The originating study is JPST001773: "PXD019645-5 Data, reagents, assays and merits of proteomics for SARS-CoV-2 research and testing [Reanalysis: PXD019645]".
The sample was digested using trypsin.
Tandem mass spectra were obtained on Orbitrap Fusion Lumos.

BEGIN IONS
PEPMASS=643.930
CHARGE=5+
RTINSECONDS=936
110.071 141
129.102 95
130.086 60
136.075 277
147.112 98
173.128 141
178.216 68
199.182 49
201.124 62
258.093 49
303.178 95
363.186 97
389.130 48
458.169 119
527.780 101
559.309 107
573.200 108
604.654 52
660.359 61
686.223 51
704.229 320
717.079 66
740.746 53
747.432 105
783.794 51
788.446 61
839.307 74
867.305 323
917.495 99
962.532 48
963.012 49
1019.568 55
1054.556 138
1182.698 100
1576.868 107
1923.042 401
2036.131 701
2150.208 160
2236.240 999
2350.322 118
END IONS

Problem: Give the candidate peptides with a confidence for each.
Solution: MPC[+57.0215]AEDYLSLILNRLC[+57.0215]VLHEKTPVSEK (very high)

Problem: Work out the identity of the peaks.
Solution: y1+ +K (147.112); y3+ +SE (363.186); y5+ +PV (559.309); y6+ +T (660.359); y7+ +K (788.446); y8+ +E (917.495); y9+ +H (1054.556); y9++ (527.780); y16+ (1923.042); y17+ +I (2036.131); y18+++ +L (717.079); y19+ +S (2236.240); y20+++ +L (783.794); b3+ +MPC[+57.0215] (389.130); b6+ +AED (704.229); b7+ +Y (867.305); y1-H2O+ (129.102); y1-NH3+ (130.086); b6-H2O+ (686.223); a7+ (839.307); LS-CO internal (173.128); LS internal (201.124); PC[+57.0215] internal (258.093); PC[+57.0215]AE internal (458.169); PC[+57.0215]AED internal (573.200); imm(H) (110.071); imm(Y) (136.075)

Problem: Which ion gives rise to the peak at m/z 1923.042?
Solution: The signal at m/z 1923.042 corresponds to y16+, namely the last 16 residues (LNRLCVLHEKTPVSEK), charge 1+.